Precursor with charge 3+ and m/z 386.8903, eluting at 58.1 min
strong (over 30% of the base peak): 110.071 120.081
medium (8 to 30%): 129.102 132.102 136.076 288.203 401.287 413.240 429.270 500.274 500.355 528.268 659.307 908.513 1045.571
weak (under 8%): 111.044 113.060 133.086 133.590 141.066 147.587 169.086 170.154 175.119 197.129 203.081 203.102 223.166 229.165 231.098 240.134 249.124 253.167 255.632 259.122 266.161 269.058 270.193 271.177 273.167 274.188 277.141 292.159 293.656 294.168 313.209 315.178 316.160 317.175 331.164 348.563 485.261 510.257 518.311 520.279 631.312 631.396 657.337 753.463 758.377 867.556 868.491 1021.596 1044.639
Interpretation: HRFSMVLRL (prob. 0.99)
Chemical formula: C52H87N17O11S
Theoretical neutral mass: 1157.6492 Da
Precursor error: -0.1 ppm
Bond coverage: 7 of 8
Protein's organism: Homo sapiens
What each peak is: 110.071 = imm(H), 120.081 = imm(F), 132.102 = y1, 147.587 = b2++, 255.632 = b4-H2O++, 270.193 = y2-H2O, 271.177 = y2-NH3, 277.141 = b2-NH3, 288.203 = y2, 294.168 = b2, 401.287 = y3, 413.240 = a3, 500.274 = a4, 500.355 = y4, 510.257 = b4-H2O, 528.268 = b4, 631.312 = a5, 631.396 = y5, 659.307 = b5, 758.377 = b6, 1021.596 = y8

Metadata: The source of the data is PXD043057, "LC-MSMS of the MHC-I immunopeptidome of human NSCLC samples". The sample was taken from Homo sapiens. Experimental condition: material: lung tumor tissue; clinical group: non-small cell lung carcinoma; extract: MHC class I immunoprecipitation (W6/32), eluted peptides. The workflow contained no protease digestion step. Recorded on orbitrap.